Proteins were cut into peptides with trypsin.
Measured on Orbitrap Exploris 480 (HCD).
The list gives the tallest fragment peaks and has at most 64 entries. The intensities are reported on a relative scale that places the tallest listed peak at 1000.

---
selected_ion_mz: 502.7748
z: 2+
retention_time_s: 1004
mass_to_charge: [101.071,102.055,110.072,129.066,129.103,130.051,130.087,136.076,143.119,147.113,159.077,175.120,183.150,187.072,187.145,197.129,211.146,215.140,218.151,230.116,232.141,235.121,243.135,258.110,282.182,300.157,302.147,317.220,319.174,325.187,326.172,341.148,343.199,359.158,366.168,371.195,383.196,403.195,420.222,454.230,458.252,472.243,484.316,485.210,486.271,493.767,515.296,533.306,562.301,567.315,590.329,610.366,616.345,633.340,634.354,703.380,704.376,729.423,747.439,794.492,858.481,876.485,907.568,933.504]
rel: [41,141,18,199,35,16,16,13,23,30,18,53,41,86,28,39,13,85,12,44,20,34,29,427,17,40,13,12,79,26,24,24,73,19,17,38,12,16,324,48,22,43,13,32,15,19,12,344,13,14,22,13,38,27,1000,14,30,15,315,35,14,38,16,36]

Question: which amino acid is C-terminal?
R, arginine.

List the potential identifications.
1) AGEITLTSGR | 99%

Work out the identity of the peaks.
101.071 -> a2, 102.055 -> imm(E), 129.066 -> b2, 159.077 -> int GE-CO, 175.120 -> y1, 187.072 -> int GE, 187.145 -> int IT-CO, 197.129 -> int IT-H2O, 215.140 -> int IT, 230.116 -> a3, 232.141 -> y2, 243.135 -> int EI, 258.110 -> b3, 300.157 -> int GEI, 302.147 -> y3-NH3, 319.174 -> y3, 343.199 -> a4, 371.195 -> b4, 403.195 -> y4-NH3, 420.222 -> y4, 454.230 -> b5-H2O, 458.252 -> y9-H2O(2+), 472.243 -> b5, 493.767 -> prec-H2O(2+), 515.296 -> y5-H2O, 533.306 -> y5, 567.315 -> b6-H2O, 616.345 -> y6-H2O, 634.354 -> y6, 729.423 -> y7-H2O, 747.439 -> y7, 876.485 -> y8, 933.504 -> y9